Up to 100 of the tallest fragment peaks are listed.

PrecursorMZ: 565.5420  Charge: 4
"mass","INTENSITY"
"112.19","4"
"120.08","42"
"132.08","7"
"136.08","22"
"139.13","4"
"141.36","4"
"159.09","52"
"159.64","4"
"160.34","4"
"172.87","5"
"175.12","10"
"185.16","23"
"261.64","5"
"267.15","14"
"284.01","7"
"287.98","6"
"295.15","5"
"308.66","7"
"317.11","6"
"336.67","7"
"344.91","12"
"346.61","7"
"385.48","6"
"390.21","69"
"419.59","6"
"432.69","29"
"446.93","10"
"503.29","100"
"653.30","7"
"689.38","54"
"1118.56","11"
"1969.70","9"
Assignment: FFSGVDYIVISDNLWISQR
Confidence: 0.90
Theoretical neutral mass: 2258.1372 Da
Mass error: +0.8 ppm
Explained intensity: 72%
Cleavages seen: 7 of 18
Protein match: Beta-Ala-His dipeptidase (CNDP1, Q96KN2)
Location: 217-235
Taxon: Homo sapiens
Measured neutral mass: 2258.139 Da
Stretches of unproven order: S3-D6, Y7-I10, S11-L14, S17-Q18
Peak labels: y1 +R 175.12; y3 +SQ 390.21; y4 +I 503.29; y5 +W 689.38; y9 1118.56; b2 +FF 295.15; b6 653.30; y5-NH3(2+) 336.67; a2 267.15; internal SDN 317.11; imm F 120.08; imm Y 136.08; imm W 159.09

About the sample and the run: The origin of the sample is Homo sapiens. Digest: trypsin. Fragmentation method: HCD.